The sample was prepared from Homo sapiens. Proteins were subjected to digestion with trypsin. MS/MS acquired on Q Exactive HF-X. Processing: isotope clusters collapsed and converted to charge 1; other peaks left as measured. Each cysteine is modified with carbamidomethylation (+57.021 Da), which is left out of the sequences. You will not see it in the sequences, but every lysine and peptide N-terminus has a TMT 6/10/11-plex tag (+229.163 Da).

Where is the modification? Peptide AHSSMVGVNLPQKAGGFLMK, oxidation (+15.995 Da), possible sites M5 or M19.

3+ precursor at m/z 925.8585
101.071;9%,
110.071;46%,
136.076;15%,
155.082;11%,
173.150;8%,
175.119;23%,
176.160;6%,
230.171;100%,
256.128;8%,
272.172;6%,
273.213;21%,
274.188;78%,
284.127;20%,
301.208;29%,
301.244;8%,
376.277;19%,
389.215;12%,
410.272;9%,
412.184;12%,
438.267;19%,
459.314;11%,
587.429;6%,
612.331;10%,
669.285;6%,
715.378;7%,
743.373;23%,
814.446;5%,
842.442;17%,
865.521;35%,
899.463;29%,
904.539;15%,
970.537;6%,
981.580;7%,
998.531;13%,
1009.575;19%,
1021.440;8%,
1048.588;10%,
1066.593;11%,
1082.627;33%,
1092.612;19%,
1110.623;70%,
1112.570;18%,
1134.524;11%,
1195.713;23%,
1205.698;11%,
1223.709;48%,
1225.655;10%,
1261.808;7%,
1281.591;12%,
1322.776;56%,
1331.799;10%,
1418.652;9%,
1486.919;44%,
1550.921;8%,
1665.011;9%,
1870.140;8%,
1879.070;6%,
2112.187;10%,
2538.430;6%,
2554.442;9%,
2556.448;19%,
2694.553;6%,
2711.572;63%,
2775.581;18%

The modification is assigned to M19: AHSSMVGVNLPQKAGGFLM[+15.9949]K. Localization to M19 is in line with b5 at 743.373, b7 at 899.463 and b9 at 1112.570; localization to M5 is not.

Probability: 0.99
Labelled peaks: y1 = 376.28, y10 = 1550.92, y16^2 = 1082.63, b1 = 301.21, b2 = 438.27, b4 = 612.33, b5 = 743.37, b6 = 842.44, b7 = 899.46, b8 = 998.53, b9 = 1112.57, b10 = 1225.66, b14 = 1879.07, y2-CH4SO = 459.31, y8-CH4SO = 1261.81, y10-CH4SO = 1486.92, y14-CH4SO = 1870.14, a1 = 273.21, a2 = 410.27, a5 = 715.38, a6 = 814.45, a8 = 970.54, p = 2775.58, Imm-Q = 101.07, Imm-H = 110.07, tag ion = 230.17